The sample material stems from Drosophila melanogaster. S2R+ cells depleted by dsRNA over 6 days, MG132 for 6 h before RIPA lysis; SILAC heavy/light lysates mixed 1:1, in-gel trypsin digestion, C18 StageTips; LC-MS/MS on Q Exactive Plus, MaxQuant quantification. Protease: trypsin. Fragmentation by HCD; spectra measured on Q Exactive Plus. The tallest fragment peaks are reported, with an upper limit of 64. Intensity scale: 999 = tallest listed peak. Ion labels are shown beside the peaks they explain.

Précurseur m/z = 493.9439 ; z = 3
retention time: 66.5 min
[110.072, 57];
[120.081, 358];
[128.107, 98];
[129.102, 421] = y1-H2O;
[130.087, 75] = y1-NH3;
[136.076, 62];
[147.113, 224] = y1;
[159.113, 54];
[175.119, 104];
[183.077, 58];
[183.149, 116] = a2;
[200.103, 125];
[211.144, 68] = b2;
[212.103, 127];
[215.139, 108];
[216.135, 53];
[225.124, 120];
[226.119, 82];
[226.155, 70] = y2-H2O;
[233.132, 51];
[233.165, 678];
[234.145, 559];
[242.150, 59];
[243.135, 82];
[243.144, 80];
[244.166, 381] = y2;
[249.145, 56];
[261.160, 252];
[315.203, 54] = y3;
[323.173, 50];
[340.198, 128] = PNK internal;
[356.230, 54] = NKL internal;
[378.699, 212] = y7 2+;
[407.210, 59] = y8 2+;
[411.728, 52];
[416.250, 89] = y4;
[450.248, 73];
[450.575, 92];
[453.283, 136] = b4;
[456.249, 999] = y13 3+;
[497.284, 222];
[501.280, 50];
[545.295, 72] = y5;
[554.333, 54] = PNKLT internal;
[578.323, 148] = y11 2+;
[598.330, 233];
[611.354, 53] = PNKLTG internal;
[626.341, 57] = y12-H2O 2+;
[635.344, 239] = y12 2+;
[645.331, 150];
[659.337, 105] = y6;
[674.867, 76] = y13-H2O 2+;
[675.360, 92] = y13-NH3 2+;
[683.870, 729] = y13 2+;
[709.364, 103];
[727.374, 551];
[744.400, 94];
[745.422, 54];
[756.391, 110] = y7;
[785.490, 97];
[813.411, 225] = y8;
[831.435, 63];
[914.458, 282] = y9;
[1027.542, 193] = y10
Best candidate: LPNKLTGPNETAPK
Probability correct: 99%
Could also be: -
PTMs: none
Molecular formula: C65H110N18O21
Calculated mass: 1478.8093 Da
Share of listed intensity explained: 52%
Bond coverage: 13 of 13
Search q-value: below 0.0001
Protein: U5 small nuclear ribonucleoprotein 200 kDa helicase (Brr2, Q9VUV9)
Position in protein: 1874-1887
Species: Drosophila melanogaster
Order not fixed by the main ion series: none